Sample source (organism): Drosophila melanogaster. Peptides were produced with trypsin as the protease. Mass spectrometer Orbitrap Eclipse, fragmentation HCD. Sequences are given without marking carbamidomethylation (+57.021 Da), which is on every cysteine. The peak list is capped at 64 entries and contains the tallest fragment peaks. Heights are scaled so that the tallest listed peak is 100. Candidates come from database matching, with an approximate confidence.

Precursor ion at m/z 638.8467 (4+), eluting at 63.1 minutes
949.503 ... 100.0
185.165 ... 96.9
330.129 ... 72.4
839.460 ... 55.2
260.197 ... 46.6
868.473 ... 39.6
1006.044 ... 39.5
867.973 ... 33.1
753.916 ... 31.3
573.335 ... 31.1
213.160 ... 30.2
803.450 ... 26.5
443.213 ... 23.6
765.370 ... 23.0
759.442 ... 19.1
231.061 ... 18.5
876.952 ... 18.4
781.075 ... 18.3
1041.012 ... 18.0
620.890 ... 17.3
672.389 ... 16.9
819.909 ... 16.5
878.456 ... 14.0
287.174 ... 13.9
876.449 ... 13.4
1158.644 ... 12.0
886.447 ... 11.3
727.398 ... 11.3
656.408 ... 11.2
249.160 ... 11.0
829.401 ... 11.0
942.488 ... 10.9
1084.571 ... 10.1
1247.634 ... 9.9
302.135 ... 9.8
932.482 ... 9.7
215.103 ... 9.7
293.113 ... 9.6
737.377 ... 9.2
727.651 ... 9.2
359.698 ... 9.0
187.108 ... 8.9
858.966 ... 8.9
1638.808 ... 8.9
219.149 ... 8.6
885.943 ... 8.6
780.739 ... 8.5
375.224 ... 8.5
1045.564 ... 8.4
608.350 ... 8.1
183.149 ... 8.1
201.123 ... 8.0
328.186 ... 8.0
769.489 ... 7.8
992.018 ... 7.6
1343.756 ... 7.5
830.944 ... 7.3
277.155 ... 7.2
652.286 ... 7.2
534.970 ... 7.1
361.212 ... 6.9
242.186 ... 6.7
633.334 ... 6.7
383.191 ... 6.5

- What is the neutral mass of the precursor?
  2551.358 Da = 4 × (m/z − 1.00728).

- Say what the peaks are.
  * 260.197 = y2
* 375.224 = y3
* 932.482 = y8
* 1045.564 = y9
* 1158.644 = y10
* 1343.756 = y12
* 672.389 = y12(2+)
* 753.916 = y13(2+)
* 803.450 = y14(2+)
* 867.973 = y15(2+)
* 949.503 = y16(2+)
* 633.334 = y16(3+)
* 1006.044 = y17(2+)
* 780.739 = y20(3+)
* 213.160 = b2
* 328.186 = b3
* 443.213 = b4
* 242.186 = y2-H2O
* 858.966 = y15-H2O(2+)
* 185.165 = a2
* 187.108 = int. VD-CO
* 215.103 = int. VD
* 231.061 = int. DD
* 249.160 = int. IY-CO
* 277.155 = int. IY
* 293.113 = int. YE
* 330.129 = int. VDD
* 781.075 = y20(3+) M+1
* 868.473 = y15(2+) M+1

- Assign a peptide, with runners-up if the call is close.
  LVDDVIYEVYGKLITRQGDDIK
Reliability: almost certain
Next best: none in contention
Probable co-eluting peptide: STRFCLICNYVSRIIVPITSR (4+), giving y5 573.335, b5 652.286, b6 765.370, b7 878.456